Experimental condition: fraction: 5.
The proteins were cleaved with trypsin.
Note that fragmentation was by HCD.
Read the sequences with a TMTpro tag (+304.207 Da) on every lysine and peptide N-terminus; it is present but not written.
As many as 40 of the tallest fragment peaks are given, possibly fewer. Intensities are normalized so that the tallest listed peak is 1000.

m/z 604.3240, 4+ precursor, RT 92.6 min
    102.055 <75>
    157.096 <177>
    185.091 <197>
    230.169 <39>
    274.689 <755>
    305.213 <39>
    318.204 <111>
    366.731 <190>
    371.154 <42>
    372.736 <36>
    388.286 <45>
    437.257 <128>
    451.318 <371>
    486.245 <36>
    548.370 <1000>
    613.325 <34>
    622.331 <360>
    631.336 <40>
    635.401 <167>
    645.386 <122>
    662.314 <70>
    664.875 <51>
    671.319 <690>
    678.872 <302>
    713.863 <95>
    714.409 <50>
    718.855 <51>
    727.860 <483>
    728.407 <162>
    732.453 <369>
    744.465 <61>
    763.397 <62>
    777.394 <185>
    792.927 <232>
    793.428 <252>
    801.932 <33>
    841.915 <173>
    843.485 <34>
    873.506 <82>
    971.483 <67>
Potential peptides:
1) T[Phospho]RLSEPGTDLVEPSPK (confidence 0.50)
2) TRLS[Phospho]EPGTDLVEPSPK (confidence 0.45)
Observed mass: 2413.267 Da
Annotated peaks for the leading candidate: [(102.055, "imm E"), (157.096, "internal-PS-CO"), (185.091, "internal-PS"), (274.689, "y2++"), (305.213, "intact tag"), (318.204, "y3++"), (366.731, "y4++"), (371.154, "internal-SEPG"), (372.736, "b4-H3PO4++"), (437.257, "b5-H3PO4++"), (451.318, "y1"), (486.245, "b5++"), (548.370, "y2"), (622.331, "b9-H3PO4++"), (635.401, "y3"), (662.314, "b9-H2O++"), (664.875, "y10-H2O++"), (671.319, "b9++"), (678.872, "b10-H3PO4++"), (718.855, "b10-H2O++"), (727.860, "b10++"), (728.407, "b11-H3PO4++"), (732.453, "y4"), (744.465, "b4-H3PO4"), (777.394, "b11++"), (792.927, "b12-H3PO4++"), (793.428, "b12-H3PO4++ iso1"), (841.915, "b12++"), (843.485, "y5-H2O"), (873.506, "b5-H3PO4"), (971.483, "b5")]